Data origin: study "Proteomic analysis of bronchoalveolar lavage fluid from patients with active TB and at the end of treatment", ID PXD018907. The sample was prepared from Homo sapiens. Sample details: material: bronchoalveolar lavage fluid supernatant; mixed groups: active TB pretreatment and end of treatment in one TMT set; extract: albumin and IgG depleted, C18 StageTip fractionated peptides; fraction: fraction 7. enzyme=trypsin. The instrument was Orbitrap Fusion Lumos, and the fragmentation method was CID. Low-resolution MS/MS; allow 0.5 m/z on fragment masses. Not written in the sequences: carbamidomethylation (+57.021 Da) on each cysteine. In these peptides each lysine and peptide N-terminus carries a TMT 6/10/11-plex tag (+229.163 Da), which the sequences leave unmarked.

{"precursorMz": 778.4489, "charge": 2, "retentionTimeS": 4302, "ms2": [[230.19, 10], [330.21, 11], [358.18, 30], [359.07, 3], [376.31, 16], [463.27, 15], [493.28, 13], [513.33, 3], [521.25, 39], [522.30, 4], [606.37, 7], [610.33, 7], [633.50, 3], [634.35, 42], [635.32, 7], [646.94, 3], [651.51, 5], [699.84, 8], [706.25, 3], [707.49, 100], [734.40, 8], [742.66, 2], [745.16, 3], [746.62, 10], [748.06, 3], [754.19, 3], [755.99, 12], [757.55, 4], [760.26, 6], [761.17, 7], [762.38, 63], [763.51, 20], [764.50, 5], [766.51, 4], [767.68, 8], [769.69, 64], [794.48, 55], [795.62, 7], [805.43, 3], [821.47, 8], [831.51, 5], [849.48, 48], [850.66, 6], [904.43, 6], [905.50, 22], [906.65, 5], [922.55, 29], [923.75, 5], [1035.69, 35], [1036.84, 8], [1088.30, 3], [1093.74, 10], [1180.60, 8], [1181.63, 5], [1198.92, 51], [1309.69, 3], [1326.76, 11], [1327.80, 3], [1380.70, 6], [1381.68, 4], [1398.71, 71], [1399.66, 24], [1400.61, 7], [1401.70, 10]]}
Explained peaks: 330.21 = a1, 358.18 = b1, 359.07 = b1+i, 376.31 = y1, 463.27 = y2, 493.28 = a2, 521.25 = b2, 522.30 = b2+i, 606.37 = a3, 610.33 = y3, 634.35 = b3, 635.32 = b3+i, 707.49 = y4, 734.40 = a4, 762.38 = b4, 763.51 = b4+i, 769.69 = parent-H2O²⁺, 794.48 = y5, 795.62 = y5+i, 821.47 = a5, 831.51 = b5-H2O, 849.48 = b5, 850.66 = b5+i, 904.43 = y6-H2O, 905.50 = y6-NH3, 906.65 = y6-NH3+i, 922.55 = y6, 923.75 = y6+i, 1035.69 = y7, 1036.84 = y7+i, 1093.74 = b7, 1180.60 = b8, 1198.92 = y8
Proposed peptides: {"QYLQSPFSK": "99%"}
Modified residues: only the fixed ones
Chemical formula: C67[13C]8H116N14[15N]2O19
Mass error: +1.3 ppm
Bonds covered: 8 of 8
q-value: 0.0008
Source protein: Protein LEG1 homolog (LEG1, Q6P5S2)
Observed mass: 1554.883 Da
Cleavage: one end was not made by the enzyme
Order taken from the database: none